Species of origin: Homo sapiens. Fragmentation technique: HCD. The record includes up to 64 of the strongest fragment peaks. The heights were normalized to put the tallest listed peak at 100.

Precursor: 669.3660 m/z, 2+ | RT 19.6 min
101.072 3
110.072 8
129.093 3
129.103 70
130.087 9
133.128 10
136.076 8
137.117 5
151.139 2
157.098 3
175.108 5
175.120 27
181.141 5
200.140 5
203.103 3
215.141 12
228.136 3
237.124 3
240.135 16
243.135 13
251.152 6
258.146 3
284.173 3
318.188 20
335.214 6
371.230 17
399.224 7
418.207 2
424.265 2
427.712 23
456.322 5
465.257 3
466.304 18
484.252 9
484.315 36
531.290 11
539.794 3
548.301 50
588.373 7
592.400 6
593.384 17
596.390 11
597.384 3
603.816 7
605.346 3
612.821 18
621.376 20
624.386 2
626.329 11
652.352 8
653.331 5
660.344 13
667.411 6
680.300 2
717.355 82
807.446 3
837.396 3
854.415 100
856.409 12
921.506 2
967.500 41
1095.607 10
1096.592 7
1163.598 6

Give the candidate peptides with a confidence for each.
IEKLHGELQDR
ID confidence: 0.99

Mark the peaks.
175.120  y1 +R
418.207  y3 +QD
531.290  y4 +L
717.355  y6 +GE
854.415  y7 +H
427.712  y7^2
967.500  y8 +L
484.252  y8^2
1095.607  y9 +K
548.301  y9^2
612.821  y10^2 +E
243.135  b2 +IE
371.230  b3 +K
484.315  b4 +L
621.376  b5 +H
807.446  b7 +GE
1163.598  b10 +LQD
837.396  y7-NH3
539.794  y9-NH3^2
603.816  y10-H2O^2
466.304  b4-H2O
215.141  a2
456.322  a4
593.384  a5
240.135  internal EK-H2O
251.152  internal LH
258.146  internal EK
101.072  Imm-Q
110.072  Imm-H

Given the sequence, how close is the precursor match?
The expected m/z is 669.3622, making the error +5.6 ppm.

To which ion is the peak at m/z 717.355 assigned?
Peak at m/z 717.355, assigned y6: the last 6 residues (GELQDR), charge 1+.

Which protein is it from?
Nucleolar RNA helicase 2 (DDX21, Q9NR30), residues 245 to 255.